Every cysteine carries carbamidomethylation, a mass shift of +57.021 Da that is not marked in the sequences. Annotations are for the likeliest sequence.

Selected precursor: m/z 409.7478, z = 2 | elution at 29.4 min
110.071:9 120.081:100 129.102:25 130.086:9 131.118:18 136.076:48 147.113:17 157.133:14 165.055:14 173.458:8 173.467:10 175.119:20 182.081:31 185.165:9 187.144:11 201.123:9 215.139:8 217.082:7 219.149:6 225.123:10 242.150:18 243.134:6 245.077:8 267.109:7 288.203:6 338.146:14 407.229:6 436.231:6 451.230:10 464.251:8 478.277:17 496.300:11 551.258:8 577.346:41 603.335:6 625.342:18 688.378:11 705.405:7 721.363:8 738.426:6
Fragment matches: imm. F at 120.081, y(5) at 577.346, y(1) at 175.119, b(2) at 242.150, y(4) at 478.277, y(6)-NH3 at 688.378, b(2)-NH3 at 225.123, y(6) at 705.405
Putative peptide: LQVGVFR
Est. probability: 98%
Molecular formula: C38H63N11O9; Calculated monoisotopic mass: 817.4810 Da; Precursor error: +0.0 ppm; Intensity explained: 37%; Bond coverage: 4 of 6; Precursor neutral mass: 817.481 Da

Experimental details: Peptides were generated by digestion with trypsin. Instrument used: Orbitrap Fusion. Fragmentation used: HCD.